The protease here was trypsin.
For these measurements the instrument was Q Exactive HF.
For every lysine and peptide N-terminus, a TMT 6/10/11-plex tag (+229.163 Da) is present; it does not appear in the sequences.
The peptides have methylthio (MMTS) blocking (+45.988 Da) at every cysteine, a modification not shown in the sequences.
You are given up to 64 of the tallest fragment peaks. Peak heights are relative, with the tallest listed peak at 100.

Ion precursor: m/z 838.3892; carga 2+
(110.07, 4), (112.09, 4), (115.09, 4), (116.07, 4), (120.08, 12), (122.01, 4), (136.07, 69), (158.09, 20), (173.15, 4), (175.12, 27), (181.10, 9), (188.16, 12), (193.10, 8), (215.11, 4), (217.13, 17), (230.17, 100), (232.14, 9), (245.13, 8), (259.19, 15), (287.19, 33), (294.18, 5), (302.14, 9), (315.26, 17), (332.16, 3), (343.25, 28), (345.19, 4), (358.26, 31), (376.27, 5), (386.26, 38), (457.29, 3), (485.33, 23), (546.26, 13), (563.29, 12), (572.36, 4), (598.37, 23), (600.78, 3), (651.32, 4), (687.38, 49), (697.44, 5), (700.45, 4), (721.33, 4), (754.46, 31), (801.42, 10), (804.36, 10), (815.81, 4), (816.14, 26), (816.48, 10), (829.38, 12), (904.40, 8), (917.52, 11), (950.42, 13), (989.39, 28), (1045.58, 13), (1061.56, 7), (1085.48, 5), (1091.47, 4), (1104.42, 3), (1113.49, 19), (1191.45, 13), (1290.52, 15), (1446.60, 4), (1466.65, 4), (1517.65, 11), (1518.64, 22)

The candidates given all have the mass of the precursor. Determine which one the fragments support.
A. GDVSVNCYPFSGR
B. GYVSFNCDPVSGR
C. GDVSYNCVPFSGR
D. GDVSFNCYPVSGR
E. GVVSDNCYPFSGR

Answer E: GVVSDNCYPFSGR.

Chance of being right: 0.99
Assignments:
112.09: R-NH3 immonium
120.08: F immonium
136.07: Y immonium
158.09: y1-NH3
175.12: y1
215.11: y2-NH3
217.13: int. PF-CO
230.17: cleaved tag
232.14: y2
245.13: int. PF
259.19: a1
287.19: b1
302.14: y3-NH3
332.16: int. PFS
358.26: a2
386.26: b2
485.33: b3
546.26: y5-NH3
563.29: y5
572.36: b4
687.38: b5
801.42: b6
829.38: precursor-H2O²⁺
950.42: b7
989.39: y8
1085.48: a8
1104.42: y9
1113.49: b8
1191.45: y10
1290.52: y11
Looks chimeric with: IPSAVGYQPTLATDM[+15.9949]GTMQER (3+, m/z 837.75): b4 598.37, b5 697.44, y6 721.33, b6 754.46, b7 917.52, b8 1045.58, y13 1466.65